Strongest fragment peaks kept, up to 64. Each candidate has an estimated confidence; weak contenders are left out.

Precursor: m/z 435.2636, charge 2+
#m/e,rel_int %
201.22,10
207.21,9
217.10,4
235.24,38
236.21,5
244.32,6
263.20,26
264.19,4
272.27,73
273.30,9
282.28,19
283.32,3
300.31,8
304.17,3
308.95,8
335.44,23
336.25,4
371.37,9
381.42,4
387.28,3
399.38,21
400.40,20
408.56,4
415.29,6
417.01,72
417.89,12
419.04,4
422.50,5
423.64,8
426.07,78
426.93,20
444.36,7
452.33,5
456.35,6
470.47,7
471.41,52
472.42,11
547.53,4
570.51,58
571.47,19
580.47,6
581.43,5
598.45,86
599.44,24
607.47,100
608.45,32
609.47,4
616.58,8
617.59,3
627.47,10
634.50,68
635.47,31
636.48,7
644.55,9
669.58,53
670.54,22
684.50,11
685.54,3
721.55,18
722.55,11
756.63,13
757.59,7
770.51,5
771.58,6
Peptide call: ISVVAQPR
Certainty: high, 99%
PTMs: none
Formula: C38H68N12O11
Theoretical neutral mass: 868.5131 Da
Error: -0.5 ppm
Matched intensity: 51%
Cleavages seen: 6 of 7
Source protein: Nucleoside diphosphate kinase (NDPK2-2, D8S2E3)
Protein positions: 61-68
Neutral mass: 868.513 Da
Order taken from the database: P7-R8
Peak annotations: {"b6": 598.45, "precursor-H2O++": 426.07, "y2": 272.27, "y5": 570.51, "y6": 669.58, "y4": 471.41, "b6 isotope": 599.44, "y6++": 335.44, "y6 isotope": 670.54, "b4": 399.38, "y3": 400.40, "b3-H2O": 282.28, "y5 isotope": 571.47, "y7": 756.63, "y4 isotope": 472.42, "b2": 201.22, "a4": 371.37, "b3": 300.31, "b5": 470.47, "y7 isotope": 757.59, "b6-H2O": 580.47, "b5-H2O": 452.33, "b4-H2O": 381.42}

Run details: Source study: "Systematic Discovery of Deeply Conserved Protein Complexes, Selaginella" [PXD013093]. The analysed material came from Selaginella moellendorffii. The sample: run type: fraction series; material: green tissue; extract: native protein extract, size exclusion chromatography; fraction: SEC fraction 23. Protein cleavage by trypsin. Which instrument? Orbitrap Fusion Lumos. MS2 resolution: low (0.5 m/z tolerance).